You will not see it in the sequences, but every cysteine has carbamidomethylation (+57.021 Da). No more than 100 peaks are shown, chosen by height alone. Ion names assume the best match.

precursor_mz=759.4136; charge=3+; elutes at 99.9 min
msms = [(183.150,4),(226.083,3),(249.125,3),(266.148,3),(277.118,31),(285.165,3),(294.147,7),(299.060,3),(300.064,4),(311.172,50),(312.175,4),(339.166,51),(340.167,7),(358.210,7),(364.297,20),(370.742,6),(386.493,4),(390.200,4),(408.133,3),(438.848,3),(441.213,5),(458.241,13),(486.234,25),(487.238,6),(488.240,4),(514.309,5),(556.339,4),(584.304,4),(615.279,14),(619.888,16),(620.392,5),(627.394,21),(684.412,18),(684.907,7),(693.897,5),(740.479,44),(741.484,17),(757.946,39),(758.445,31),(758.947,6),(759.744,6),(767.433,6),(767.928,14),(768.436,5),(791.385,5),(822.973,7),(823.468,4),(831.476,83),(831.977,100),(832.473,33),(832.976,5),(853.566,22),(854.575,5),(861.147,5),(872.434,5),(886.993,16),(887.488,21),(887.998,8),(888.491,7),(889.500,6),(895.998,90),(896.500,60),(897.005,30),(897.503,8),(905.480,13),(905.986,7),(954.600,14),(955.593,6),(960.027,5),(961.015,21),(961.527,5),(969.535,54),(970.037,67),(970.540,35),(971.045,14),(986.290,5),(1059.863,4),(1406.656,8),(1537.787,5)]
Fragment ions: y4 358.210; y5 514.309; y6 627.394; y7 740.479; y7 2+ 370.742; y8 853.566; y9 954.600; y11 2+ 619.888; y12 2+ 684.412; y14 2+ 831.476; y15 2+ 895.998; y16 2+ 969.535; b2 226.083; b3 339.166; b4 486.234; b5 615.279; y14-NH3 2+ 822.973; y15-H2O 2+ 886.993; y15-NH3 2+ 887.488; y16-NH3 2+ 961.015; b11-NH3 1406.656; a3 311.172; a4 458.241; int FE-CO 249.125; int FE 277.118; int RQ 285.165; int IFE 390.200; a3 13C 312.175; b3 13C 340.167; b4 13C 487.238; y11 2+ 13C 620.392; y7 13C 741.484; y14-NH3 2+ 13C 823.468; y14 2+ 13C 831.977; y14 2+ 13C2 832.473; y14 2+ 13C3 832.976; y8 13C 854.575; y15-NH3 2+ 13C 887.998; y15 2+ 13C 896.500; y15 2+ 13C2 897.005; y15 2+ 13C3 897.503; y16 2+ 13C 970.037; y16 2+ 13C2 970.540; y16 2+ 13C3 971.045
Matches:
1. (pyro)-QNIFEFFERQTLLLRPGGK (confident)
Elemental formula: C106H162N28O28
Theoretical neutral mass: 2275.2113 Da
Backbone bonds with an ion: 12 of 18
Protein match: CCAAT/enhancer-binding protein zeta (CEBPZ, Q03701)
Residues: 164-182
Taxon: Homo sapiens
Order not shown by the fragments: Q1-N2, R9-Q10, P16-K19

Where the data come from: Sample origin: Homo sapiens. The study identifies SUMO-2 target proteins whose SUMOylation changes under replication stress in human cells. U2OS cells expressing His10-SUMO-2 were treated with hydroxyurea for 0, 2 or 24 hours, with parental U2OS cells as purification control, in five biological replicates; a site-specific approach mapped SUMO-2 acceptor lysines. Recorded for this sample: strain: U2OS; treatment: untreated; time: 0 h; extract: His10-SUMO-2 conjugate purification (denaturing). Proteins were proteolysed with trypsin. Note that fragmentation was by HCD.